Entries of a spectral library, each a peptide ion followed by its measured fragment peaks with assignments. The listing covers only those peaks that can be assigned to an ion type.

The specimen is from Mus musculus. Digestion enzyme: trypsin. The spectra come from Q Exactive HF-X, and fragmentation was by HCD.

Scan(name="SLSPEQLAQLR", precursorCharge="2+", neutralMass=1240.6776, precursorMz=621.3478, moz=[101.072, 102.055, 157.097, 173.129, 175.119, 185.092, 199.108, 201.124, 227.103, 242.150, 270.146, 288.156, 288.203, 296.125, 314.137, 355.160, 416.262, 442.195, 468.247, 468.765, 469.259, 477.772, 487.299, 512.282, 512.781, 521.288, 600.384, 711.415, 728.442, 839.473, 840.466, 857.484, 954.538, 1041.568], y=[51, 69, 91, 695, 185, 107, 104, 611, 226, 35, 31, 194, 99, 129, 61, 141, 136, 55, 53, 33, 112, 1000, 389, 89, 91, 355, 365, 47, 497, 29, 36, 263, 805, 393], assignment=["immonium Q", "immonium E", "int. SP-28", "a2", "y1", "int. SP", "int. PE-28", "b2", "int. PE", "int. QL", "b3-18", "b3", "y2", "int. SPE-18", "int. SPE", "int. PEQ", "y3", "int. SPEQ", "int. PEQL", "y8-18^2", "y8-17^2", "y8^2", "y4", "y9-18^2", "y9-17^2", "y9^2", "y5", "y6-17", "y6", "y7-18", "y7-17", "y7", "y8", "y9"])
Conf.: confident, 99%

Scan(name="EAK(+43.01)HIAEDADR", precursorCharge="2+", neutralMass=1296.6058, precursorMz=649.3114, moz=[110.072, 175.119, 361.184, 372.187, 463.721, 509.247, 549.268, 640.803, 676.292, 789.376, 926.437], y=[509, 293, 203, 285, 539, 193, 236, 951, 1000, 796, 424], assignment=["immonium H", "y1", "y3", "b3", "y8^2", "b4", "y9^2", "parent-17^2", "y6", "y7", "y8"])
Conf.: probable, 85%